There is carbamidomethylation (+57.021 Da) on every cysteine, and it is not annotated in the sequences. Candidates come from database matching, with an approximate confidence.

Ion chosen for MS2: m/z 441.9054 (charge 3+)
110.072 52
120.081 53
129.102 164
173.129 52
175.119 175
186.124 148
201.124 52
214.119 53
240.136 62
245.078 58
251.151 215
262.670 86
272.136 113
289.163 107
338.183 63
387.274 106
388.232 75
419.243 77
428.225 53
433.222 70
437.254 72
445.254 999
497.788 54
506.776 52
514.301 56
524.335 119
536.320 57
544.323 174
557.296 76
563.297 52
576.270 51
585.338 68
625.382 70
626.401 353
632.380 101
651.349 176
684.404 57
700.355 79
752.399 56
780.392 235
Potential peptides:
1. IHSVVDEVGVNR | almost certain
Modifications: none; Formula: C56H94N18O19; Calculated mass: 1322.6943 Da; Error: +0.1 ppm; Backbone bonds with an ion: 10 of 11; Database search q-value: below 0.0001; Protein match: Putative endoplasmic reticulum metallopeptidase 1-A (B0495.7, Q09216); Residues: 113-124; Order not fixed by the main ion series: I1-H2
Interpreted peaks:
110.072  H immonium
175.119  y1
186.124  int(VN-CO)
214.119  int(VN)
245.078  int(DE)
251.151  b2
272.136  y2-NH3
289.163  y2
338.183  b3
388.232  y3
419.243  b4-H2O
428.225  y4-NH3
437.254  b4
445.254  y4
536.320  b5
544.323  y5
651.349  b6
752.399  a7
780.392  b7

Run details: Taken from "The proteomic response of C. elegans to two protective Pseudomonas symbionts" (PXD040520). Sample: Caenorhabditis elegans. Conditions of this sample: material: whole body; genotype: wild type; treatment: Pseudomonas lurida MYb11; time: 12 h post L4 (young adult); medium: peptone-free medium plates. Protein cleavage by trypsin. The instrument in this experiment was Orbitrap Fusion Lumos; ions were fragmented by HCD.